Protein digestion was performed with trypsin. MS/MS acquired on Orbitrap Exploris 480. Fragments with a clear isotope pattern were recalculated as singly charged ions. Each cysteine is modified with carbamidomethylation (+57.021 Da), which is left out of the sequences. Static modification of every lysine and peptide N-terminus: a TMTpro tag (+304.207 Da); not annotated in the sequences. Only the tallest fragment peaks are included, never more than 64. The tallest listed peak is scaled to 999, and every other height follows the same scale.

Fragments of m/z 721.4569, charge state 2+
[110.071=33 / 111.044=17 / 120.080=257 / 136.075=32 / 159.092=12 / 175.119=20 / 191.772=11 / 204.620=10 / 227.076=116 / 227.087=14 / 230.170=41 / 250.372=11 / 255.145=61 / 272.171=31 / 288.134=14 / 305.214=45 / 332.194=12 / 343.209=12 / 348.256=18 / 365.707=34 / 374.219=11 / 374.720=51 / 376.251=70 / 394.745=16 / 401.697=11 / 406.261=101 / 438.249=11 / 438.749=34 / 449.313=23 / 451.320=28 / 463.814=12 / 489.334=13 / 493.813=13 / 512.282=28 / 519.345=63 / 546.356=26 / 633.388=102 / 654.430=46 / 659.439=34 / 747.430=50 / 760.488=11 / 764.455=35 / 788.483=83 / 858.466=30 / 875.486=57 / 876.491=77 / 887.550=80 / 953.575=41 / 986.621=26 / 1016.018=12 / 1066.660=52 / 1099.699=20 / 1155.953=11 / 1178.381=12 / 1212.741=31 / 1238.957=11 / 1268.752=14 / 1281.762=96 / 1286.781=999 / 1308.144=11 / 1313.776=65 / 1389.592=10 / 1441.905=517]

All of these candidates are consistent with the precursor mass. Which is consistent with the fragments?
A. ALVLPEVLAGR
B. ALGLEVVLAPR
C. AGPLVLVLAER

Best fit: B
Number of matched b and y ions: 5 for A, 14 for B and 3 for C.

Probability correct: 99%
Fragment matches: parent (1441.905), b5 (788.483), b6 (887.550), b1 (376.251), y2-NH3 (255.145), y10 (1066.660), y6 (654.430), tag ion (305.214), y9 (953.575), b4 (659.439), y2 (272.171), b7 (986.621), b3 (546.356), b8 (1099.699), y1 (175.119), a1 (348.256), b2 (489.334), y3 (343.209), a5 (760.488)